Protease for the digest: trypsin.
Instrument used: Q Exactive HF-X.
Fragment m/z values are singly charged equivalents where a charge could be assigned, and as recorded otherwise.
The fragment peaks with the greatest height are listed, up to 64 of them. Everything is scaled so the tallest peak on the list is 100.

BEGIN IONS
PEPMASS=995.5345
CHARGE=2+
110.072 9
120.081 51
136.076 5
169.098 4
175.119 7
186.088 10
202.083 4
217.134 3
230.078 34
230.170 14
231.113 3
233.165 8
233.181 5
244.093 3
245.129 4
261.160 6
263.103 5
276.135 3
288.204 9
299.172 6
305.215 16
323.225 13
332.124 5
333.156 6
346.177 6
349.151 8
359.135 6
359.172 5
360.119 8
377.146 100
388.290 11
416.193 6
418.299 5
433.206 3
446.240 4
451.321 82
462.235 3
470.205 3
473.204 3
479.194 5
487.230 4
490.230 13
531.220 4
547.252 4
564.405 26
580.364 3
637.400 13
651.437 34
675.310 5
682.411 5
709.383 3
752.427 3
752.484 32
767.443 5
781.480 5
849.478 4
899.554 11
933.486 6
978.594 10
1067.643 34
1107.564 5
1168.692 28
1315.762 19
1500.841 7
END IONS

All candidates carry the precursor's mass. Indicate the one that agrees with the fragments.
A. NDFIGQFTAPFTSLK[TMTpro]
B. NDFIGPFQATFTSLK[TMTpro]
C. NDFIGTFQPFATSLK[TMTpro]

Answer A: NDFIGQFTAPFTSLK[TMTpro].

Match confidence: 0.99
Identified fragments: 377.146: b3+, 451.321: y1+, 120.081: F immonium, 230.078: b2+, 651.437: y3+, 1067.643: y7+, 752.484: y4+, 1168.692: y8+, 564.405: y2+, 1315.762: y9+, 305.215: tag ion, 490.230: b4+, 899.554: y5+, 978.594: y6-H2O+, 186.088: int(GQ), 349.151: a3+, 233.165: int(FI-CO), 360.119: b3-NH3+, 1500.841: y11+, 346.177: int(PFT), 359.135: b3-H2O+, 261.160: int(FI), 333.156: int(GQF), 299.172: int(IGQ), 675.310: b6+, 263.103: int(DF), 547.252: b5+, 202.083: a2+, 446.240: int(FIGQ), 169.098: int(AP), 245.129: int(PF), 217.134: int(PF-CO), 433.206: int(DFIG), 276.135: int(QF), 462.235: a4+, 473.204: b4-NH3+